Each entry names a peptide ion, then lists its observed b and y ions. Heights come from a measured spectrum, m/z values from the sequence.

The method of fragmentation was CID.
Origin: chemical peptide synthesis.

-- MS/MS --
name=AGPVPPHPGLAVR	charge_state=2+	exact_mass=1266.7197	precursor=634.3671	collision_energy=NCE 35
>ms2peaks
m/z:1196.6898; RelativeIntensity:1; id:y12
m/z:1139.6683; RelativeIntensity:1; id:y11
m/z:1093.6152; RelativeIntensity:2; id:b12
m/z:1042.6156; RelativeIntensity:1; id:y10
m/z:994.5469; RelativeIntensity:1; id:b11
m/z:943.5472; RelativeIntensity:77; id:y9
m/z:923.5098; RelativeIntensity:1; id:b10
m/z:846.4944; RelativeIntensity:9; id:y8
m/z:810.4257; RelativeIntensity:1; id:b9
m/z:753.4042; RelativeIntensity:1; id:b8
m/z:749.4417; RelativeIntensity:2; id:y7
m/z:656.3515; RelativeIntensity:7; id:b7
m/z:612.3828; RelativeIntensity:14; id:y6
m/z:570.3378; RelativeIntensity:7; id:y11(2+)
m/z:547.3113; RelativeIntensity:1; id:b12(2+)
m/z:519.2925; RelativeIntensity:2; id:b6
m/z:515.3300; RelativeIntensity:2; id:y5
m/z:472.2773; RelativeIntensity:100; id:y9(2+)
m/z:462.2585; RelativeIntensity:1; id:b10(2+)
m/z:458.3085; RelativeIntensity:2; id:y4
m/z:423.7509; RelativeIntensity:3; id:y8(2+)
m/z:422.2398; RelativeIntensity:3; id:b5
m/z:377.2057; RelativeIntensity:1; id:b8(2+)
m/z:375.2245; RelativeIntensity:9; id:y7(2+)
m/z:345.2245; RelativeIntensity:1; id:y3
m/z:325.1870; RelativeIntensity:7; id:b4
m/z:306.6950; RelativeIntensity:2; id:y6(2+)
m/z:274.1874; RelativeIntensity:1; id:y2
m/z:226.1186; RelativeIntensity:6; id:b3

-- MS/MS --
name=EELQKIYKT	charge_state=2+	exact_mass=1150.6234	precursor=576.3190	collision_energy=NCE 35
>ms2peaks
m/z:1032.5724; RelativeIntensity:12; id:b8
m/z:1022.5881; RelativeIntensity:1; id:y8
m/z:904.4775; RelativeIntensity:100; id:b7
m/z:893.5455; RelativeIntensity:54; id:y7
m/z:780.4614; RelativeIntensity:39; id:y6
m/z:741.4141; RelativeIntensity:61; id:b6
m/z:652.4028; RelativeIntensity:73; id:y5
m/z:628.3301; RelativeIntensity:13; id:b5
m/z:524.3079; RelativeIntensity:36; id:y4
m/z:516.7899; RelativeIntensity:86; id:b8(2+)
m/z:511.7977; RelativeIntensity:46; id:y8(2+)
m/z:500.2351; RelativeIntensity:13; id:b4
m/z:452.7424; RelativeIntensity:3; id:b7(2+)
m/z:447.2764; RelativeIntensity:78; id:y7(2+)
m/z:411.2238; RelativeIntensity:51; id:y3
m/z:390.7343; RelativeIntensity:4; id:y6(2+)
m/z:372.1765; RelativeIntensity:11; id:b3
m/z:371.2107; RelativeIntensity:20; id:b6(2+)
m/z:262.6576; RelativeIntensity:1; id:y4(2+)
m/z:259.0925; RelativeIntensity:39; id:b2
m/z:248.1605; RelativeIntensity:41; id:y2

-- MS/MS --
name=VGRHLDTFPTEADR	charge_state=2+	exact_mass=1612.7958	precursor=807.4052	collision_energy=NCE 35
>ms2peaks
m/z:1457.7131; RelativeIntensity:1; id:y12
m/z:1439.6914; RelativeIntensity:30; id:b13
m/z:1324.6644; RelativeIntensity:1; id:b12
m/z:1301.6121; RelativeIntensity:19; id:y11
m/z:1253.6273; RelativeIntensity:11; id:b11
m/z:1164.5531; RelativeIntensity:4; id:y10
m/z:1124.5847; RelativeIntensity:1; id:b10
m/z:1051.4691; RelativeIntensity:9; id:y9
m/z:1023.5370; RelativeIntensity:1; id:b9
m/z:936.4421; RelativeIntensity:86; id:y8
m/z:926.4843; RelativeIntensity:11; id:b8
m/z:835.3945; RelativeIntensity:7; id:y7
m/z:779.4158; RelativeIntensity:7; id:b7
m/z:757.8710; RelativeIntensity:4; id:y13(2+)
m/z:729.3602; RelativeIntensity:7; id:y12(2+)
m/z:720.3493; RelativeIntensity:2; id:b13(2+)
m/z:688.3260; RelativeIntensity:12; id:y6
m/z:678.3682; RelativeIntensity:100; id:b6
m/z:662.8359; RelativeIntensity:4; id:b12(2+)
m/z:651.3097; RelativeIntensity:6; id:y11(2+)
m/z:591.2733; RelativeIntensity:1; id:y5
m/z:563.3412; RelativeIntensity:6; id:b5
m/z:526.2382; RelativeIntensity:1; id:y9(2+)
m/z:512.2722; RelativeIntensity:1; id:b9(2+)
m/z:490.2256; RelativeIntensity:6; id:y4
m/z:450.2572; RelativeIntensity:4; id:b4
m/z:418.2009; RelativeIntensity:1; id:y7(2+)
m/z:390.2116; RelativeIntensity:3; id:b7(2+)
m/z:361.1830; RelativeIntensity:8; id:y3
m/z:313.1983; RelativeIntensity:9; id:b3
m/z:290.1459; RelativeIntensity:1; id:y2

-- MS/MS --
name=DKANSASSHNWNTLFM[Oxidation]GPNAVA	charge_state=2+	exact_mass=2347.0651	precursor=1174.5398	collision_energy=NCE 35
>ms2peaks
m/z:1919.8705; RelativeIntensity:2; id:y18
m/z:1877.8235; RelativeIntensity:5; id:b17
m/z:1832.8385; RelativeIntensity:3; id:y17
m/z:1820.8020; RelativeIntensity:17; id:b16
m/z:1761.8013; RelativeIntensity:7; id:y16
m/z:1674.7693; RelativeIntensity:16; id:y15
m/z:1673.7666; RelativeIntensity:26; id:b15
m/z:1587.7373; RelativeIntensity:6; id:y14
m/z:1526.6982; RelativeIntensity:33; id:b14
m/z:1450.6783; RelativeIntensity:5; id:y13
m/z:1413.6141; RelativeIntensity:14; id:b13
m/z:1336.6354; RelativeIntensity:4; id:y12
m/z:1312.5665; RelativeIntensity:16; id:b12
m/z:1198.5236; RelativeIntensity:13; id:b11
m/z:1150.5562; RelativeIntensity:7; id:y11
m/z:1130.0160; RelativeIntensity:100; id:b21(2+)
m/z:1117.0264; RelativeIntensity:32; id:y21(2+)
m/z:1080.4818; RelativeIntensity:38; id:b20(2+)
m/z:1052.9789; RelativeIntensity:6; id:y20(2+)
m/z:1044.9633; RelativeIntensity:12; id:b19(2+)
m/z:1036.5132; RelativeIntensity:13; id:y10
m/z:1017.4603; RelativeIntensity:3; id:y19(2+)
m/z:1012.4443; RelativeIntensity:14; id:b10
m/z:987.9418; RelativeIntensity:4; id:b18(2+)
m/z:960.4389; RelativeIntensity:3; id:y18(2+)
m/z:939.4154; RelativeIntensity:3; id:b17(2+)
m/z:935.4655; RelativeIntensity:7; id:y9
m/z:910.9047; RelativeIntensity:4; id:b16(2+)
m/z:898.4013; RelativeIntensity:15; id:b9
m/z:881.4043; RelativeIntensity:3; id:y16(2+)
m/z:837.8883; RelativeIntensity:2; id:y15(2+)
m/z:837.3870; RelativeIntensity:1; id:b15(2+)
m/z:822.3815; RelativeIntensity:13; id:y8
m/z:794.3723; RelativeIntensity:1; id:y14(2+)
m/z:761.3424; RelativeIntensity:3; id:b8
m/z:707.3107; RelativeIntensity:1; id:b13(2+)
m/z:675.3130; RelativeIntensity:8; id:y7
m/z:674.3104; RelativeIntensity:4; id:b7
m/z:587.2784; RelativeIntensity:5; id:b6
m/z:528.2776; RelativeIntensity:6; id:y6
m/z:516.2413; RelativeIntensity:1; id:b5
m/z:471.2562; RelativeIntensity:4; id:y5
m/z:429.2092; RelativeIntensity:1; id:b4
m/z:374.2034; RelativeIntensity:1; id:y4

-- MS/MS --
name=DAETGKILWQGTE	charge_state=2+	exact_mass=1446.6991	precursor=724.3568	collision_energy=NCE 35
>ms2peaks
m/z:1300.6532; RelativeIntensity:3; id:b12
m/z:1261.6423; RelativeIntensity:1; id:y11
m/z:1199.6055; RelativeIntensity:15; id:b11
m/z:1142.5841; RelativeIntensity:22; id:b10
m/z:1132.5997; RelativeIntensity:6; id:y10
m/z:1031.5520; RelativeIntensity:5; id:y9
m/z:1014.5255; RelativeIntensity:38; id:b9
m/z:974.5306; RelativeIntensity:2; id:y8
m/z:846.4356; RelativeIntensity:7; id:y7
m/z:828.4462; RelativeIntensity:68; id:b8
m/z:733.3515; RelativeIntensity:4; id:y6
m/z:715.3621; RelativeIntensity:100; id:b7
m/z:666.8433; RelativeIntensity:4; id:y12(2+)
m/z:650.8303; RelativeIntensity:43; id:b12(2+)
m/z:631.3248; RelativeIntensity:7; id:y11(2+)
m/z:620.2675; RelativeIntensity:61; id:y5
m/z:602.2780; RelativeIntensity:9; id:b6
m/z:600.3064; RelativeIntensity:3; id:b11(2+)
m/z:571.7957; RelativeIntensity:3; id:b10(2+)
m/z:566.8035; RelativeIntensity:2; id:y10(2+)
m/z:516.2797; RelativeIntensity:1; id:y9(2+)
m/z:507.7664; RelativeIntensity:1; id:b9(2+)
m/z:474.1831; RelativeIntensity:3; id:b5
m/z:434.1881; RelativeIntensity:20; id:y4
m/z:417.1616; RelativeIntensity:6; id:b4
m/z:358.1847; RelativeIntensity:1; id:b7(2+)
m/z:316.1139; RelativeIntensity:2; id:b3
m/z:306.1296; RelativeIntensity:5; id:y3
m/z:249.1081; RelativeIntensity:2; id:y2

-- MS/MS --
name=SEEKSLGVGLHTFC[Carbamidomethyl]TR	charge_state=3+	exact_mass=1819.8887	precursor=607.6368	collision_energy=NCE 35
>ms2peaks
m/z:1260.6517; RelativeIntensity:1; id:y11
m/z:1147.5677; RelativeIntensity:1; id:y10
m/z:1137.5898; RelativeIntensity:1; id:b11
m/z:1000.5309; RelativeIntensity:17; id:b10
m/z:991.4778; RelativeIntensity:9; id:y8
m/z:934.4564; RelativeIntensity:4; id:y7
m/z:887.4469; RelativeIntensity:12; id:b9
m/z:867.4356; RelativeIntensity:4; id:y15(2+)
m/z:830.4254; RelativeIntensity:8; id:b8
m/z:823.8958; RelativeIntensity:7; id:b15(2+)
m/z:821.3723; RelativeIntensity:32; id:y6
m/z:802.9143; RelativeIntensity:49; id:y14(2+)
m/z:773.3719; RelativeIntensity:9; id:b14(2+)
m/z:738.3930; RelativeIntensity:47; id:y13(2+)
m/z:731.3570; RelativeIntensity:12; id:b7
m/z:693.3566; RelativeIntensity:5; id:b13(2+)
m/z:684.3134; RelativeIntensity:57; id:y5
m/z:674.3455; RelativeIntensity:100; id:y12(2+)
m/z:674.3356; RelativeIntensity:100; id:b6
m/z:630.8295; RelativeIntensity:10; id:y11(2+)
m/z:619.8224; RelativeIntensity:5; id:b12(2+)
m/z:583.2657; RelativeIntensity:38; id:y4
m/z:574.2875; RelativeIntensity:31; id:y10(2+)
m/z:569.2986; RelativeIntensity:45; id:b11(2+)
m/z:561.2515; RelativeIntensity:15; id:b5
m/z:545.7767; RelativeIntensity:12; id:y9(2+)
m/z:500.7691; RelativeIntensity:4; id:b10(2+)
m/z:496.2426; RelativeIntensity:16; id:y8(2+)
m/z:474.2195; RelativeIntensity:6; id:b4
m/z:467.7318; RelativeIntensity:5; id:y7(2+)
m/z:444.2271; RelativeIntensity:4; id:b9(2+)
m/z:436.1973; RelativeIntensity:8; id:y3
m/z:415.7163; RelativeIntensity:3; id:b8(2+)
m/z:411.1898; RelativeIntensity:31; id:y6(2+)
m/z:346.1245; RelativeIntensity:10; id:b3
m/z:342.6603; RelativeIntensity:2; id:y5(2+)
m/z:337.6714; RelativeIntensity:3; id:b6(2+)
m/z:292.1365; RelativeIntensity:2; id:y4(2+)
m/z:281.1294; RelativeIntensity:1; id:b5(2+)
m/z:276.1666; RelativeIntensity:2; id:y2
m/z:217.0819; RelativeIntensity:11; id:b2
m/z:175.1190; RelativeIntensity:2; id:y1

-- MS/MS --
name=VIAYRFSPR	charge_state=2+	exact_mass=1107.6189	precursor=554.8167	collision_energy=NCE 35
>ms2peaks
m/z:1009.5578; RelativeIntensity:2; id:y8
m/z:934.5145; RelativeIntensity:20; id:b8
m/z:896.4737; RelativeIntensity:22; id:y7
m/z:837.4617; RelativeIntensity:94; id:b7
m/z:825.4366; RelativeIntensity:7; id:y6
m/z:750.4297; RelativeIntensity:16; id:b6
m/z:662.3733; RelativeIntensity:3; id:y5
m/z:603.3613; RelativeIntensity:46; id:b5
m/z:506.2722; RelativeIntensity:100; id:y4
m/z:505.2825; RelativeIntensity:27; id:y8(2+)
m/z:448.7405; RelativeIntensity:51; id:y7(2+)
m/z:447.2602; RelativeIntensity:87; id:b4
m/z:419.2345; RelativeIntensity:11; id:b7(2+)
m/z:413.2219; RelativeIntensity:28; id:y6(2+)
m/z:359.2037; RelativeIntensity:22; id:y3
m/z:331.6903; RelativeIntensity:5; id:y5(2+)
m/z:302.1843; RelativeIntensity:3; id:b5(2+)
m/z:284.1969; RelativeIntensity:34; id:b3
m/z:272.1717; RelativeIntensity:24; id:y2
m/z:213.1598; RelativeIntensity:54; id:b2
m/z:175.1190; RelativeIntensity:26; id:y1

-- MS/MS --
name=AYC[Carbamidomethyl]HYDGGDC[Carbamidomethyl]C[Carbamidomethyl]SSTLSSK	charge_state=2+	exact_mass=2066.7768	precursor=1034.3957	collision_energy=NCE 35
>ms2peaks
m/z:1834.6466; RelativeIntensity:1; id:b16
m/z:1747.6145; RelativeIntensity:5; id:b15
m/z:1673.6530; RelativeIntensity:2; id:y15
m/z:1634.5304; RelativeIntensity:3; id:b14
m/z:1536.5941; RelativeIntensity:35; id:y14
m/z:1533.4828; RelativeIntensity:2; id:b13
m/z:1446.4508; RelativeIntensity:1; id:b12
m/z:1373.5308; RelativeIntensity:46; id:y13
m/z:1359.4187; RelativeIntensity:7; id:b11
m/z:1258.5038; RelativeIntensity:65; id:y12
m/z:1201.4824; RelativeIntensity:20; id:y11
m/z:1199.3881; RelativeIntensity:8; id:b10
m/z:1144.4609; RelativeIntensity:12; id:y10
m/z:1039.3574; RelativeIntensity:3; id:b9
m/z:1029.4340; RelativeIntensity:5; id:y9
m/z:998.8771; RelativeIntensity:2; id:y17(2+)
m/z:961.3429; RelativeIntensity:4; id:b17(2+)
m/z:924.3305; RelativeIntensity:11; id:b8
m/z:917.8269; RelativeIntensity:100; id:b16(2+)
m/z:874.3109; RelativeIntensity:2; id:b15(2+)
m/z:869.4033; RelativeIntensity:18; id:y8
m/z:867.3090; RelativeIntensity:12; id:b7
m/z:817.7689; RelativeIntensity:3; id:b14(2+)
m/z:810.2875; RelativeIntensity:63; id:b6
m/z:767.2451; RelativeIntensity:1; id:b13(2+)
m/z:723.7290; RelativeIntensity:1; id:b12(2+)
m/z:709.3727; RelativeIntensity:21; id:y7
m/z:695.2606; RelativeIntensity:35; id:b5
m/z:687.2690; RelativeIntensity:1; id:y13(2+)
m/z:680.2130; RelativeIntensity:1; id:b11(2+)
m/z:622.3406; RelativeIntensity:16; id:y6
m/z:601.2448; RelativeIntensity:1; id:y11(2+)
m/z:600.1977; RelativeIntensity:1; id:b10(2+)
m/z:535.3086; RelativeIntensity:20; id:y5
m/z:532.1973; RelativeIntensity:29; id:b4
m/z:520.1824; RelativeIntensity:1; id:b9(2+)
m/z:515.2206; RelativeIntensity:4; id:y9(2+)
m/z:434.2609; RelativeIntensity:13; id:y4
m/z:395.1384; RelativeIntensity:6; id:b3
m/z:321.1768; RelativeIntensity:20; id:y3

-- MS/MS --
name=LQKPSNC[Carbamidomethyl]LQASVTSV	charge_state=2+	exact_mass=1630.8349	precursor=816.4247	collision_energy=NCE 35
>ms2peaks
m/z:1427.7311; RelativeIntensity:2; id:b13
m/z:1390.6995; RelativeIntensity:36; id:y13
m/z:1326.6835; RelativeIntensity:62; id:b12
m/z:1262.6045; RelativeIntensity:100; id:y12
m/z:1227.6150; RelativeIntensity:25; id:b11
m/z:1165.5518; RelativeIntensity:2; id:y11
m/z:1140.5830; RelativeIntensity:47; id:b10
m/z:1078.5198; RelativeIntensity:5; id:y10
m/z:1069.5459; RelativeIntensity:48; id:b9
m/z:964.4768; RelativeIntensity:7; id:y9
m/z:941.4873; RelativeIntensity:27; id:b8
m/z:828.4033; RelativeIntensity:15; id:b7
m/z:804.4462; RelativeIntensity:5; id:y8
m/z:759.8827; RelativeIntensity:6; id:y14(2+)
m/z:757.8852; RelativeIntensity:25; id:b14(2+)
m/z:714.3692; RelativeIntensity:37; id:b13(2+)
m/z:695.8534; RelativeIntensity:12; id:y13(2+)
m/z:691.3621; RelativeIntensity:23; id:y7
m/z:668.3726; RelativeIntensity:9; id:b6
m/z:663.8453; RelativeIntensity:16; id:b12(2+)
m/z:614.3112; RelativeIntensity:5; id:b11(2+)
m/z:570.7952; RelativeIntensity:4; id:b10(2+)
m/z:563.3035; RelativeIntensity:13; id:y6
m/z:554.3297; RelativeIntensity:4; id:b5
m/z:535.2766; RelativeIntensity:1; id:b9(2+)
m/z:492.2664; RelativeIntensity:11; id:y5
m/z:471.2473; RelativeIntensity:5; id:b8(2+)
m/z:467.2976; RelativeIntensity:2; id:b4
m/z:405.2344; RelativeIntensity:4; id:y4
m/z:370.2449; RelativeIntensity:8; id:b3
m/z:306.1660; RelativeIntensity:10; id:y3
m/z:242.1499; RelativeIntensity:9; id:b2